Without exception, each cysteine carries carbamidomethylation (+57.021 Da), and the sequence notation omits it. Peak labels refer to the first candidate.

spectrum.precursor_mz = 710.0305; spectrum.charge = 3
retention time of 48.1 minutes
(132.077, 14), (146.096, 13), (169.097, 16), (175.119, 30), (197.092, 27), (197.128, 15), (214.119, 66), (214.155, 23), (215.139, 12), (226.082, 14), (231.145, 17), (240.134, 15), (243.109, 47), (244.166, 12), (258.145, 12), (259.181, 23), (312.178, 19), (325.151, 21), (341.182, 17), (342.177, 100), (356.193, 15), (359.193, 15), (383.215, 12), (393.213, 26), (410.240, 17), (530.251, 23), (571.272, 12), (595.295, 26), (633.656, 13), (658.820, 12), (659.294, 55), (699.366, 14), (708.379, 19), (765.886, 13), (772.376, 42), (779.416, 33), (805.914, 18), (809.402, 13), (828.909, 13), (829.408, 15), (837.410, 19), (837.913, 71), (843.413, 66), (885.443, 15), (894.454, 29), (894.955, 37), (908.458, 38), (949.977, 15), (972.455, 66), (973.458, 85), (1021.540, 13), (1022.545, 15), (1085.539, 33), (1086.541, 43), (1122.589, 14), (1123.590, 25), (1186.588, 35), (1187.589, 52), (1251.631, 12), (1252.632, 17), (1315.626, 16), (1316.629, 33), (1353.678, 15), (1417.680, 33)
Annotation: 342.177 (b3), 972.455 (y8), 214.119 (b2), 843.413 (y7), 659.294 (y5), 1086.541 (y9 M+1), 772.376 (y6), 908.458 (y8-CH4SO), 1186.588 (y10), 779.416 (y7-CH4SO), 1085.539 (y9), 175.119 (y1), 197.092 (b2-NH3), 595.295 (y5-CH4SO), 530.251 (y4), 325.151 (b3-NH3), 708.379 (y6-CH4SO), 312.178 (y2), 837.410 (y15++), 1252.632 (y11-CH4SO M+1), 1315.626 (y11), 1022.545 (y9-CH4SO M+1), 240.134 (IGS-H2O internal), 885.443 (y16-NH3++), 359.193 (GSLT internal), 356.193 (NQI internal), 1122.589 (y10-CH4SO), 1021.540 (y9-CH4SO), 1251.631 (y11-CH4SO), 383.215 (y3), 258.145 (IGS internal)
Interpretation: VNQIGSLTETLEAIEM(+15.99)AHR
ID confidence: 99%
Modifications: oxidation on M16
Elemental formula: C89H150N26O32S
Calculated mass: 2127.0630 Da
Error: +3.1 ppm
Matched intensity: 54%
Backbone bonds with an ion: 14 of 18
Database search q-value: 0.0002

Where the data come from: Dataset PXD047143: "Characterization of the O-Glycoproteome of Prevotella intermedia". The sample is from Prevotella intermedia ATCC 25611 = DSM 20706. Conditions of this sample: strain: ATCC 25611. Proteins were subjected to digestion with trypsin. Acquisition: HCD on Orbitrap Fusion Lumos.